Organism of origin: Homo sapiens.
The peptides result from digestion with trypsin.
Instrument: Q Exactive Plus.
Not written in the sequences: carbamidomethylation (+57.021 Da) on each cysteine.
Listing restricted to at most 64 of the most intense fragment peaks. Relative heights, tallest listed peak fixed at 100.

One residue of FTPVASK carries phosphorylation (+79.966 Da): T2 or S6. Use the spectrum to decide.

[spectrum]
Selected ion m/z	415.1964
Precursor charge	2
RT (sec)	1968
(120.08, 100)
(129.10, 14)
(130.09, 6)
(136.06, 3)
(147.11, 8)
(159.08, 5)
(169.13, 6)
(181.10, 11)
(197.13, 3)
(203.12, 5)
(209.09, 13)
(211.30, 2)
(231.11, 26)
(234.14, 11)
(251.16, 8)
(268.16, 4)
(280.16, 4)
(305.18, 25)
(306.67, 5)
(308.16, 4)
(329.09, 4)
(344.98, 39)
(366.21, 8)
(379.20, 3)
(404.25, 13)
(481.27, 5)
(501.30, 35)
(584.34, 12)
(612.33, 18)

There is a fit between y(3) at 305.18, y(4) at 404.25 and y(5) at 501.30 and T2, and none between y(3) at 305.18, y(4) at 404.25 and y(5) at 501.30 and S6. The modified site is T2, giving FT(ph)PVASK.

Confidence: secure, 99%
Explained peaks: 120.08 imm F | 501.30 y(5) | 231.11 b(2)-H3PO4 | 305.18 y(3) | 129.10 y(1)-H2O | 404.25 y(4) | 584.34 y(6)-H3PO4 | 234.14 y(2) | 251.16 y(5)++ | 147.11 y(1) | 366.21 parent-H3PO4++ | 169.13 int PV-CO | 130.09 y(1)-NH3 | 268.16 int PVA | 329.09 b(2) | 197.13 int PV